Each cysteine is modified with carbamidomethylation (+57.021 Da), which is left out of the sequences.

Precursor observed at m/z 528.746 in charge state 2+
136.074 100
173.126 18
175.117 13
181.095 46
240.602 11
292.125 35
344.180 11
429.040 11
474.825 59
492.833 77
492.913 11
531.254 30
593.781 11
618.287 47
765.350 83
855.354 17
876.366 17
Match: YQFSGGGGGAR (prob. 0.90)
Modifications: none | Calculated mass: 1055.4785 Da | Explained intensity: 52% | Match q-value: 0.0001 | Measured neutral mass: 1055.477 Da
Annotation:
Imm-Y	136.07
y1	175.12
b2	292.13
y7	531.25
y8	618.29
y9	765.35

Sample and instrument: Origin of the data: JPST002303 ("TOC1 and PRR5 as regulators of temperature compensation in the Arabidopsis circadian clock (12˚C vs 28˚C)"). Source organism: Arabidopsis thaliana. Enzyme: trypsin. The instrument was Orbitrap Exploris 480, and the fragmentation method was HCD.